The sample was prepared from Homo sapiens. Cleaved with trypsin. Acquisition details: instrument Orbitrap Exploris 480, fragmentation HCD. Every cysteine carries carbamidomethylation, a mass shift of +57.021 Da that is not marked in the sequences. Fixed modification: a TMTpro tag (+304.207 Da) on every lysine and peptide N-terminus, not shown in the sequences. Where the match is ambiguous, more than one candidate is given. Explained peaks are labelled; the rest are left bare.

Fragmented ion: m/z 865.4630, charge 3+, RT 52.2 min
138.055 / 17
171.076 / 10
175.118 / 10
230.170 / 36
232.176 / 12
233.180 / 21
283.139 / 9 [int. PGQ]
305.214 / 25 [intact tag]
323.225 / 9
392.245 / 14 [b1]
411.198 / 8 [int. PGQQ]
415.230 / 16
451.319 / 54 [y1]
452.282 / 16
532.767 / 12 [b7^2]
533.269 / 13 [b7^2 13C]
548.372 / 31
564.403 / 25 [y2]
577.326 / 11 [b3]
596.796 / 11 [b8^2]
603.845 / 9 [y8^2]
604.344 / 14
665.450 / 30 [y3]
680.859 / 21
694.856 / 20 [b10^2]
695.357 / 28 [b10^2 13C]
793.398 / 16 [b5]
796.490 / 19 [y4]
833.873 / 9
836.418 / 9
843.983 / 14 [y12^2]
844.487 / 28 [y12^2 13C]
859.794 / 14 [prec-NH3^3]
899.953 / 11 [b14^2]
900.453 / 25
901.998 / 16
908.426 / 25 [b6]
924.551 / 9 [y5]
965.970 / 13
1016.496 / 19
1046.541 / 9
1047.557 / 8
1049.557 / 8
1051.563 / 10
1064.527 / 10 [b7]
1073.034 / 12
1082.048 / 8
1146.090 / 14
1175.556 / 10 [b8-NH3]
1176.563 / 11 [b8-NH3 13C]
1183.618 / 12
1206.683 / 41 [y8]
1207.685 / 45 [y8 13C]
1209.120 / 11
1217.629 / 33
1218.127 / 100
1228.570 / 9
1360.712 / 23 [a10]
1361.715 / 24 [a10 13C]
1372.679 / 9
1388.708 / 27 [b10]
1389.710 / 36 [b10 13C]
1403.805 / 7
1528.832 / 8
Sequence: SGQSEDRQPVPGQQMTLK
ID confidence: 99%
Bond coverage: 12 of 17; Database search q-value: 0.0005; Source protein: Complement C3 (C3, P01024); Residues: 567-584; Organism: Homo sapiens; Order not shown by the fragments: G2-Q3, S4-E5, P9-V10, P11-Q13